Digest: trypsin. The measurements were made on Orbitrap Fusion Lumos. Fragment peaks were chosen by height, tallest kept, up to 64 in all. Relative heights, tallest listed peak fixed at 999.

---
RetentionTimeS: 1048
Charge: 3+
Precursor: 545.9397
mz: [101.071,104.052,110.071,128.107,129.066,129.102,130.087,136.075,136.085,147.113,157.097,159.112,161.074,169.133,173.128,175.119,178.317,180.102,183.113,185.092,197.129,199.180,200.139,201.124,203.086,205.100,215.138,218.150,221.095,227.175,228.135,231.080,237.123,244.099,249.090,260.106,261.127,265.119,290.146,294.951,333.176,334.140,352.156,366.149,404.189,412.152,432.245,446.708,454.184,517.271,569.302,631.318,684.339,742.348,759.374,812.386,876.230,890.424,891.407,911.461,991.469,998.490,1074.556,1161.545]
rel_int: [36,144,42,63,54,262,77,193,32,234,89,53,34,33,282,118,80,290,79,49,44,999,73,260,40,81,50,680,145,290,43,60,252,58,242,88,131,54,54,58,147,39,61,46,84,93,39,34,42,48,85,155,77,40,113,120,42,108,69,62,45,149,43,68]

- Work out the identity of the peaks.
    147.113 y1 +K
  218.150 y2 +A
  333.176 y3 +D
  432.245 y4 +V
  569.302 y5 +H
  812.386 y7 +QD
  911.461 y8 +V
  998.490 y9 +S
  1161.545 y10 +Y
  227.175 b2 +IL
  129.102 y1-H2O
  130.087 y1-NH3
  200.139 y2-H2O
  201.124 y2-NH3
  199.180 a2
  221.095 internal M(ox)T-CO
  228.135 internal VQ
  231.080 internal M(ox)T-H2O
  237.123 internal TY-CO
  249.090 internal M(ox)T
  261.127 internal LM(ox)
  265.119 internal TY
  412.152 internal M(ox)TY
  101.071 imm Q
  104.052 imm M
  110.071 imm H
  136.075 imm Y

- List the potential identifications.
  ILM(ox)TYSVQDHVDAK 99%

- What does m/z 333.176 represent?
  At m/z 333.176: y3, corresponding to the last 3 residues (DAK), charge 1+.

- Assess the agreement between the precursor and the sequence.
  Calculation gives m/z 545.9397, hence an error of -0.1 ppm.

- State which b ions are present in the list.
  b2.

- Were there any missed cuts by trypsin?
  None were missed.